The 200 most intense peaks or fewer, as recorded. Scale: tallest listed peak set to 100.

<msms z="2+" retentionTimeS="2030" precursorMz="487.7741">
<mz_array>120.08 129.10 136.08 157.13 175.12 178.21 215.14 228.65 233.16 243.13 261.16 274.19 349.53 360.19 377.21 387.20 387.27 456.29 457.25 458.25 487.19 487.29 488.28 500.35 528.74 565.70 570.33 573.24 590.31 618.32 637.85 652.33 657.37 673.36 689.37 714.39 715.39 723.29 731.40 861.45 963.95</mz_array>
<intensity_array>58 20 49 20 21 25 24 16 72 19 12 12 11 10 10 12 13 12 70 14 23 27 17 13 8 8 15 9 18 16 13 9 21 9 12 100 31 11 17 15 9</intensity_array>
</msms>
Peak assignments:
F immonium 120.08
y1 175.12
a2 233.16
b2 261.16
y4 360.19
b4-H2O 387.20
y5 457.25
y5 isotope 458.25
y6 570.33
y7 657.37
y8 714.39
y8 isotope 715.39
y9 861.45
Match: LFGSLPAGGR [99%]
Precursor error: -0.9 ppm
Intensity explained: 50%
Bonds covered: 7 of 9
Source protein: Polyketide synthase (pks, Q3L885)
Location: 668-677

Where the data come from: The origin of the sample is Mycolicibacterium smegmatis. The sample: material: cells; genotype: CarD-FLAG; treatment: anhydrotetracycline induction; dose: 1 ng/mL anhydrotetracycline; time: exponential phase (6 h); medium: Middlebrook 7H9 with 0.2% glycerol and 0.05% Tween 80; extract: anti-FLAG immunoprecipitation eluate. The enzyme used for digestion was trypsin. MS/MS on Orbitrap Fusion Lumos, fragmentation by HCD.